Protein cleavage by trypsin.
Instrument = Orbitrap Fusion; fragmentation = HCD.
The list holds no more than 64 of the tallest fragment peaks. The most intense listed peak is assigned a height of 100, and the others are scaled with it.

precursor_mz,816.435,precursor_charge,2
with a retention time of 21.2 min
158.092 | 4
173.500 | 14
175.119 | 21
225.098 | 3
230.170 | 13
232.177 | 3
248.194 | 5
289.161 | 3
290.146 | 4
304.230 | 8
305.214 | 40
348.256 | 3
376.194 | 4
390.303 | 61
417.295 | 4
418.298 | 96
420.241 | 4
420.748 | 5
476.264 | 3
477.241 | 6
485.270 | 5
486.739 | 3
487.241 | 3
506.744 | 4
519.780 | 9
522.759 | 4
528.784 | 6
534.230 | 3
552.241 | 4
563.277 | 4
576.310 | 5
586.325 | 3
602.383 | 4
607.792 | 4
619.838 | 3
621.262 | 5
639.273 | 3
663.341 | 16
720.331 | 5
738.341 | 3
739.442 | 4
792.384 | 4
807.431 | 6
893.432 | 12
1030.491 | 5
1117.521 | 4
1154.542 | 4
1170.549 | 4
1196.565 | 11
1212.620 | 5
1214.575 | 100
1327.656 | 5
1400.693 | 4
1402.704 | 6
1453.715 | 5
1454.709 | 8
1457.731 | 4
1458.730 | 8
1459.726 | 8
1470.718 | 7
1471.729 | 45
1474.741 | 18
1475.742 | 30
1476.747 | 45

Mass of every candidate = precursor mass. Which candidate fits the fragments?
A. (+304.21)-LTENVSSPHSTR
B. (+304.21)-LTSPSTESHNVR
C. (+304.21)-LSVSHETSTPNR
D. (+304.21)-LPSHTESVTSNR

Final answer: D, (+304.21)-LPSHTESVTSNR. Ion types: b and y; matched: 5 for A, 5 for B, 6 for C and 17 for D.

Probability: 99%
Peaks accounted for:
m/z 175.119: y(1)
m/z 289.161: y(2)
m/z 376.194: y(3)
m/z 477.241: y(4)
m/z 576.310: y(5)
m/z 663.341: y(6)
m/z 792.384: y(7)
m/z 893.432: y(8)
m/z 1030.491: y(9)
m/z 1117.521: y(10)
m/z 1214.575: y(11)
m/z 607.792: y(11)^2
m/z 418.298: b(1)
m/z 602.383: b(3)
m/z 739.442: b(4)
m/z 485.270: b(6)^2
m/z 528.784: b(7)^2
m/z 158.092: y(1)-NH3
m/z 506.744: y(9)-H2O^2
m/z 1196.565: y(11)-H2O
m/z 476.264: b(6)-H2O^2
m/z 519.780: b(7)-H2O^2
m/z 619.838: b(9)-H2O^2
m/z 390.303: a(1)
m/z 807.431: parent-H2O^2
m/z 225.098: int. SH
m/z 552.241: int. PSHTE
m/z 639.273: int. PSHTES
m/z 305.214: cleaved tag